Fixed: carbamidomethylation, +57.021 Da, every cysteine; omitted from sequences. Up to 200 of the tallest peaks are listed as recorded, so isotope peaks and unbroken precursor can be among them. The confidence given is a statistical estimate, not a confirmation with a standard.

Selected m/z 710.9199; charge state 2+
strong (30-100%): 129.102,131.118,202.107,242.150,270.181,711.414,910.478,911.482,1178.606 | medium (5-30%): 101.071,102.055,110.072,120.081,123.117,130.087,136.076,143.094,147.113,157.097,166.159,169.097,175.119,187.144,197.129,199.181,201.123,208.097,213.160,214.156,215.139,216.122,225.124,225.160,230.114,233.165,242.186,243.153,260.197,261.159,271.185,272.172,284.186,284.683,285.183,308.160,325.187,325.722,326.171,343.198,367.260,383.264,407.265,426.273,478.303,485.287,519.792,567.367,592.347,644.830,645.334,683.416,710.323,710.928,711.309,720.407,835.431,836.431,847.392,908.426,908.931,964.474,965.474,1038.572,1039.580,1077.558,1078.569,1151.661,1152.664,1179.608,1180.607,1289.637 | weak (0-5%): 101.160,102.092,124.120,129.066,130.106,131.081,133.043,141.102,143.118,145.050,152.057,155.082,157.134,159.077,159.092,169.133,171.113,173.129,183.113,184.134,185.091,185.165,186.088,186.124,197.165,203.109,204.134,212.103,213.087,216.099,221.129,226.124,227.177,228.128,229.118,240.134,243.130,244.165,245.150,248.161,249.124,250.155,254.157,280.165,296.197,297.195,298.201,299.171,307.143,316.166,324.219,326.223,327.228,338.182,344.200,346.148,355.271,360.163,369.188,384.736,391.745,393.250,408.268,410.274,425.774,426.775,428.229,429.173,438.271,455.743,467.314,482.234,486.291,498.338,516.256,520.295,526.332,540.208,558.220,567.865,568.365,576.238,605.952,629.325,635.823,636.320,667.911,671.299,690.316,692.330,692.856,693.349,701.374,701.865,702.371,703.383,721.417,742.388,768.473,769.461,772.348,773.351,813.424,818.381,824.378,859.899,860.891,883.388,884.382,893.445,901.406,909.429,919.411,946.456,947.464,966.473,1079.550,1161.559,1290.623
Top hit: GVILKPAFIYGSR (fairly confident)
Modified residues: none
Calculated monoisotopic mass: 1419.8238 Da
Mass error: +1.0 ppm
Matched intensity: 27%
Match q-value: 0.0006
Organism: Ectocarpus siliculosus
Neutral mass: 1419.825 Da
Residues the ladder does not order: G1-V2, F8-I9, Y10-S12
Assignments:
ion	m/z
Imm-F	120.08
a2	129.10
a2 13C	130.11
Imm-Y	136.08
b2	157.10
y1	175.12
a3	242.19
b3	270.18
b3 13C	271.19
b6-NH3²⁺	296.20
int(PAF)	316.17
a4	355.27
b4	383.26
int(LKPA)	410.27
y8²⁺	455.74
y4	482.23
y9²⁺	519.79
y9²⁺ 13C	520.30
y6	742.39
y7	813.42
y8-NH3	893.45
y8	910.48
y8 13C	911.48
y9	1038.57
y9 13C	1039.58
y10	1151.66
y10 13C	1152.66

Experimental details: Organism of origin: Ectocarpus siliculosus. Histones acid-extracted from isolated nuclei, TCA-precipitated, separated on 14% SDS-PAGE; bands excised and digested with trypsin/LysC (or chymotrypsin, ArgC, elastase); nanoLC-MS/MS on Q Exactive HF-X or TripleTOF 6600, Mascot search. The sample: strain: Ec32; material: histones from isolated nuclei; extract: acid-extracted histones, SDS-PAGE gel band, protease digest. The peptides come from proteins digested with trypsin. For these measurements the instrument was Q Exactive HF-X and fragmentation was done by HCD.